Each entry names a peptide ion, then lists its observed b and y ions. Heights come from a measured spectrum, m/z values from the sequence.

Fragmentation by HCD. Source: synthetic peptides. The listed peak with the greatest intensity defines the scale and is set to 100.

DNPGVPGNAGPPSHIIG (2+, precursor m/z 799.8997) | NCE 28
230.077	10	b2
327.130	2	b3
384.151	47	b4
439.266	1	y4
483.220	24	b5
558.793	17	y12 2+
608.328	1	y13 2+
623.351	1	y6
685.365	34	y15 2+
720.404	10	y7
777.425	6	y8
822.374	1	b9
848.462	3	y9
962.505	1	y10
1019.527	3	y11
1116.580	100	y12
1215.648	2	y13
1272.670	1	y14
1369.722	1	y15

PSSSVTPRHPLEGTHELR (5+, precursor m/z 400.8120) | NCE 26
175.119	19	y1
185.092	14	b2
272.124	2	b3
277.656	16	y4 2+
288.203	24	y2
317.167	3	b9 3+
328.180	3	y5 2+
351.189	100	y9 3+
356.690	20	y6 2+
359.156	10	b4
406.717	8	b8 2+
417.246	39	y3
421.212	27	y7 2+
430.226	9	b12 3+
458.225	7	b5
475.246	39	b9 2+
477.754	32	y8 2+
481.260	48	y12 3+
514.943	29	y13 3+
526.280	27	y9 2+
547.966	18	y14 3+
554.305	16	y4
576.976	44	y15 3+
605.987	15	y16 3+
712.374	22	y6
721.387	23	y12 2+
771.910	18	y13 2+
812.426	8	b8
841.416	21	y7

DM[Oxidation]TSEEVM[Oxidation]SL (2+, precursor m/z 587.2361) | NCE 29
132.102	30	y1
219.134	100	y2
263.070	37	b2
364.117	18	b3
366.169	35	y3
451.149	4	b4
465.238	7	y4
580.192	8	b5
709.234	38	b6
808.303	37	b7
955.338	7	b8
1042.370	2	b9

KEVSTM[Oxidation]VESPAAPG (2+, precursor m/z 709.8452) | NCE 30
173.092	100	y2
244.129	10	y3
412.219	3	y5
504.239	4	b9 2+
552.766	3	b10 2+
588.284	4	b11 2+
692.328	3	b6
791.397	3	b7
920.439	5	b8
1007.471	10	b9
1175.561	7	b11
1246.598	25	b12

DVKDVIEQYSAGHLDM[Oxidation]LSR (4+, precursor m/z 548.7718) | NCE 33
175.119	23	y1
215.103	9	b2
262.151	8	y2
343.198	22	b3
375.235	10	y3
444.224	22	y7 2+
458.225	21	b4
472.735	22	y8 2+
508.253	32	y9 2+
522.270	33	y4
551.769	100	y10 2+
557.293	84	b5
589.290	8	b10 2+
633.301	79	y11 2+
637.297	19	y5
644.312	7	b17 3+
653.320	40	b12 2+
670.377	38	b6
697.330	15	y12 2+
750.381	26	y6
799.420	18	b7
927.478	7	b8
944.462	13	y8

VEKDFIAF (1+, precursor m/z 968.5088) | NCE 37
166.086	6	y1
229.118	32	b2
237.123	10	y2
357.213	23	b3
472.240	100	b4
619.309	36	b5
732.393	8	b6

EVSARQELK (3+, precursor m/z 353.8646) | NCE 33
147.113	83	y1
260.197	45	y2
337.203	8	y5 2+
372.722	26	y6 2+
389.239	3	y3
416.238	100	y7 2+
457.241	10	b8 2+
465.772	4	y8 2+
517.298	3	y4
671.347	12	b6
673.399	7	y5
744.436	3	y6
831.468	6	y7

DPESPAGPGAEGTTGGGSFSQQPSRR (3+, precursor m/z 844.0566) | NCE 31
175.119	2	y1
213.087	12	b2
342.130	25	b3
429.162	22	b4
515.305	1	y4
526.214	1	b5
597.251	4	b6
603.802	1	y11 2+
632.313	1	y12 2+
654.273	4	b7
682.837	2	y13 2+
733.361	1	y14 2+
761.871	12	y15 2+
826.393	9	y16 2+
861.911	4	y17 2+
879.384	1	b10
890.422	4	y18 2+
938.948	33	y19 2+
967.459	33	y20 2+
1002.978	16	y21 2+
1051.504	100	y22 2+
1095.020	25	y23 2+
1159.541	7	y24 2+

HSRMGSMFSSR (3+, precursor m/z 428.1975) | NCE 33
175.095	2	y3 2+
175.119	46	y1
191.103	5	b3 2+
225.098	6	b2
248.629	3	y4 2+
262.151	7	y2
285.134	5	b5 2+
328.650	7	b6 2+
349.183	26	y3
394.171	11	b7 2+
467.705	4	b8 2+
496.251	30	y4
529.747	6	y9 2+
569.261	8	b5
573.263	100	y10 2+
627.292	11	y5
656.293	4	b6
771.345	5	y7
787.334	5	b7
902.386	5	y8

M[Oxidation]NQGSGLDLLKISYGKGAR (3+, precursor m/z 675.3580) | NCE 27
175.119	3	y1
262.086	24	b2
303.178	2	y3
369.698	1	y7 2+
390.144	22	b3
426.240	2	y8 2+
447.166	3	b4
488.294	5	y5
490.288	7	y9 2+
534.198	2	b5
546.830	3	y10 2+
603.372	8	y11 2+
643.842	3	b12 2+
651.357	6	y6
660.885	7	y12 2+
717.427	3	y13 2+
738.389	16	y7
745.938	18	y14 2+
789.454	19	y15 2+
817.965	100	y16 2+
819.330	2	b8
851.473	14	y8
881.994	38	y17 2+
932.414	3	b9
939.016	11	y18 2+
979.568	7	y9
1045.498	2	b10
1092.652	2	y10

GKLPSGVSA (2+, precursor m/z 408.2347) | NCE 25
177.087	100	y2
186.124	21	b2
270.661	1	b6 2+
276.155	1	y3
299.208	13	b3
320.195	4	b7 2+
333.177	1	y4
363.711	11	b8 2+
396.261	3	b4
420.209	2	y5
483.293	4	b5
517.262	19	y6
540.314	15	b6
630.346	15	y7
639.382	66	b7
726.414	16	b8